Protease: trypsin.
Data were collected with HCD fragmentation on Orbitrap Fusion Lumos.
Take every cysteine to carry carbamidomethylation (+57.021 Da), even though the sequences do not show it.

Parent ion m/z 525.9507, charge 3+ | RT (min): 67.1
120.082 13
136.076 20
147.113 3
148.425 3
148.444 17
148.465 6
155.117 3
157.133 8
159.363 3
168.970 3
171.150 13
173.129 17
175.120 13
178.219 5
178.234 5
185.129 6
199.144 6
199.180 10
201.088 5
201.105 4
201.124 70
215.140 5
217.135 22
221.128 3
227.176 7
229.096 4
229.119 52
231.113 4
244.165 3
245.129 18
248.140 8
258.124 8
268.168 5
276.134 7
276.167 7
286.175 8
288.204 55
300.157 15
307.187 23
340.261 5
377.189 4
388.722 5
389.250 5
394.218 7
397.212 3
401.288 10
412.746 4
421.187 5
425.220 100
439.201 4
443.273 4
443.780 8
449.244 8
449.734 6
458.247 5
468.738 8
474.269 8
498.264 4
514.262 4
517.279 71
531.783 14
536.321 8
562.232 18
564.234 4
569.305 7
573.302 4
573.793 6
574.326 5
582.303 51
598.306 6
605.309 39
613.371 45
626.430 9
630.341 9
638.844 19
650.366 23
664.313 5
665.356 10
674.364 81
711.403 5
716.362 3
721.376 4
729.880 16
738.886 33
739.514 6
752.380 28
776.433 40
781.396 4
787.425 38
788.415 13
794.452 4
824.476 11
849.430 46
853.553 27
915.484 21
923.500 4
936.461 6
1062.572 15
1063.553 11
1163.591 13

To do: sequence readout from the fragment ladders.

The precursor at m/z 525.9507 with charge 3+ has a neutral mass of 1574.830 Da.

y ladder (C-terminus first), start = water + proton (19.018):
y1 175.120: +156.102 = R
y2 276.167: +101.047 = T
y3 389.250: +113.083 = L/I
y4 536.321: +147.071 = F
y5 650.366: +114.045 = N
y6 787.425: +137.059 = H
y7 915.484: +128.059 = Q
y9 1163.591: +248.107 = a mass that would fit F + T
Final y -> MH+: 412.25 = an open gap

The b-ion series, read from the N-terminus, with a start of 1.007 (one proton):
b2 229.119: +228.112 = a mass that would fit D + L/I, or E + V, or M + P
b3 300.157: +71.038 = A

Between the cleavages of b 300.157 and y 1163.591, by the precursor mass: 113.10 = L/I

Result: <228.112>AL<248.107>QHNFLTR, incomplete where a mass is shown. L = Leu or Ile.

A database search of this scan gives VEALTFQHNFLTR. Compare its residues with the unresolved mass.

VE weighs 228.111, for the gap of 228.112.
TF weighs 248.116, for the gap of 248.107.
Its calculated mass is 1574.821 Da, and the precursor gives 1574.830.

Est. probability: 99%
Fragment annotation: 120.08 is Imm-F, 175.12 is y1, 201.12 is a2, 229.12 is b2, 268.17 is internal ALT-H2O, 276.17 is y2, 286.18 is internal ALT, 300.16 is b3, 389.25 is y3, 394.22 is y6 2+, 449.24 is y7-H2O 2+, 449.73 is y7-NH3 2+, 458.25 is y7 2+, 531.78 is y8 2+, 536.32 is y4, 573.30 is y9-H2O 2+, 573.79 is y9-NH3 2+, 582.30 is y9 2+, 638.84 is y10 2+, 650.37 is y5, 665.36 is y11-H2O 2+, 674.36 is y11 2+, 729.88 is y12-H2O 2+, 738.89 is y12 2+, 787.43 is y6, 915.48 is y7, 1163.59 is y9
Another precursor seems to contribute: QFYPDLIR [z=2] - 276.13 is b2, 288.20 is y2, 401.29 is y3, 439.20 is b3, 613.37 is y5, 776.43 is y6, 923.50 is y7